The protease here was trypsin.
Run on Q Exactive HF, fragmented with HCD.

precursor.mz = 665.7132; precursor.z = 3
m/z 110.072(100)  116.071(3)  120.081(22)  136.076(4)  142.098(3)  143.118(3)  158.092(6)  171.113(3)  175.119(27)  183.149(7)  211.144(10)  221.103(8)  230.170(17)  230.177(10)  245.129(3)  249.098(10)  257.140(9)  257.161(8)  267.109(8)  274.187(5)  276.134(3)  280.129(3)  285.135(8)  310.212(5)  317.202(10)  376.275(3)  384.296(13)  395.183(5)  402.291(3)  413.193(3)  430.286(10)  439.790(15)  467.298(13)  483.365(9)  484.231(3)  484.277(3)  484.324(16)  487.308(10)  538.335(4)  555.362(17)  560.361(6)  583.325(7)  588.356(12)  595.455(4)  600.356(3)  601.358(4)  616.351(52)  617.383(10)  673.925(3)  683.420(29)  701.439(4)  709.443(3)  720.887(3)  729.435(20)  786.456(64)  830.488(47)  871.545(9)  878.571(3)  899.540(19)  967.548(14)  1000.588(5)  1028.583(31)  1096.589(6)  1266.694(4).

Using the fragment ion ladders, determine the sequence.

Neutral precursor mass: 1994.118 Da, from m/z 665.7132 at charge 3+.

The y ions, taken from the C-terminus, build up from water plus a proton (19.018):
y1 175.119: +156.101 = R
y2 274.187: +99.068 = V
y4 484.324: +210.137 = a gap that may be L/I + P (this step gives no order)
y5 555.362: +71.038 = A
y6 683.420: +128.058 = Q
y7 830.488: +147.068 = F
y8 967.548: +137.060 = H
y9 1096.589: +129.041 = E
y11 1266.694: +170.105 = a gap that may be A + V, or G + L/I (this step gives no order)
Intact peptide (MH+) less the final y ion: 728.43 = a stretch that the mass alone does not identify

For the b series, read from the N-terminus and start from a proton (1.007):
b1 317.202: +316.195 = S with the terminal +229.16
b2 430.286: +113.084 = L/I
b3 487.308: +57.022 = G
b4 616.351: +129.043 = E
b5 729.435: +113.084 = L/I
b6 786.456: +57.021 = G
b7 899.540: +113.084 = L/I
b8 1028.583: +129.043 = E

That gives [TMT6plex]-SLGELGLEHFQA(210.137 Da)VR; these steps do not settle the rest. Mass does not tell L from I, so L stands for either.

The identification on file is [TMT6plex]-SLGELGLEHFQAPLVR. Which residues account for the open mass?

The gap of 210.137 is PL, calculated 210.137.
Peptide mass: 1994.115 Da (calculated).

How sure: 99%
Fragment ions: 110.072 is Imm-H, 120.081 is Imm-F, 143.118 is internal-LG-CO, 158.092 is y1-NH3, 171.113 is internal-LG, 175.119 is y1, 183.149 is internal-PL-CO, 211.144 is internal-PL, 230.170 is intact tag, 249.098 is internal-EH-H2O, 257.140 is internal-HF-CO, 257.161 is y2-NH3, 267.109 is internal-EH, 274.187 is y2, 276.134 is internal-FQ, 285.135 is internal-HF, 310.212 is internal-PLV, 317.202 is b1, 402.291 is a2, 413.193 is internal-HFQ, 430.286 is b2, 467.298 is y4-NH3, 484.231 is internal-HFQA, 484.277 is y8²⁺, 484.324 is y4, 487.308 is b3, 538.335 is y5-NH3, 555.362 is y5, 583.325 is b9²⁺, 588.356 is a4, 616.351 is b4, 683.420 is y6, 701.439 is a5, 720.887 is b11²⁺, 729.435 is b5, 786.456 is b6, 830.488 is y7, 871.545 is a7, 899.540 is b7, 967.548 is y8, 1000.588 is a8, 1028.583 is b8, 1096.589 is y9, 1266.694 is y11